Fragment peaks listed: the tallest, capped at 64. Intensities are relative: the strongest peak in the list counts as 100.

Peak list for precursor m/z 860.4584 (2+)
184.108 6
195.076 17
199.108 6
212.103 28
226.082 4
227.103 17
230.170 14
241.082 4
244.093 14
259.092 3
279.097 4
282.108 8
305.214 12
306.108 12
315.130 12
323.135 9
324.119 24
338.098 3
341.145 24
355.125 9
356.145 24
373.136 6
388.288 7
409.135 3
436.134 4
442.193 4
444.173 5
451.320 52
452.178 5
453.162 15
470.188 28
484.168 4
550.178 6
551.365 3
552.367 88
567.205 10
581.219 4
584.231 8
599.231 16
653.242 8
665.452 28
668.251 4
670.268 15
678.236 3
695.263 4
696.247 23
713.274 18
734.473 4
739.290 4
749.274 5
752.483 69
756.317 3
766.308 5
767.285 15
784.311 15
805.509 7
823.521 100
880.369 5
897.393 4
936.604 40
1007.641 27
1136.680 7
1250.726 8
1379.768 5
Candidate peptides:
* NPEENEAIASITK[TMTpro] | confident, 99%
Molecular formula: C67[13C]7H123N17[15N]2O27
Monoisotopic mass: 1718.9011 Da
Precursor error: +0.6 ppm
Intensity explained: 89%
Ions assigned: 184.108 [a2] | 195.076 [b2-NH3] | 199.108 [internal PE-CO] | 212.103 [b2] | 226.082 [internal EN-H2O] | 227.103 [internal PE] | 241.082 [internal EE-H2O] | 244.093 [internal EN] | 259.092 [internal EE] | 305.214 [intact tag] | 315.130 [internal NEA] | 323.135 [b3-H2O] | 324.119 [b3-NH3] | 341.145 [b3] | 355.125 [internal EEN-H2O] | 356.145 [internal PEE] | 373.136 [internal EEN] | 442.193 [a4] | 444.173 [internal ENEA] | 451.320 [y1] | 452.178 [b4-H2O] | 453.162 [b4-NH3] | 470.188 [b4] | 552.367 [y2] | 567.205 [b5-NH3] | 584.231 [b5] | 599.231 [internal PEENE] | 665.452 [y3] | 670.268 [internal PEENEA] | 695.263 [b6-H2O] | 696.247 [b6-NH3] | 713.274 [b6] | 734.473 [y4-H2O] | 752.483 [y4] | 756.317 [a7] | 767.285 [b7-NH3] | 784.311 [b7] | 805.509 [y5-H2O] | 823.521 [y5] | 880.369 [b8-NH3] | 897.393 [b8] | 936.604 [y6] | 1007.641 [y7] | 1136.680 [y8] | 1250.726 [y9] | 1379.768 [y10]

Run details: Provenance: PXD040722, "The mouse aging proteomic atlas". Biological source: Mus musculus. Tissue pulverised in liquid nitrogen; whole-tissue lysate in Laemmli buffer or low-soluble fraction after SDS/water washes; S-Trap trypsin digestion, TMT16plex labelling, high-pH RP fractionation; nano-LC C18 on Orbitrap Fusion Lumos, positive DDA. Experimental condition: strain: C57BL/6J; genotype: wild type; mixed in run: ages 6, 15, 24 and 30 months. The protein sample was treated with trypsin for digestion. Instrument used: Orbitrap Fusion Lumos.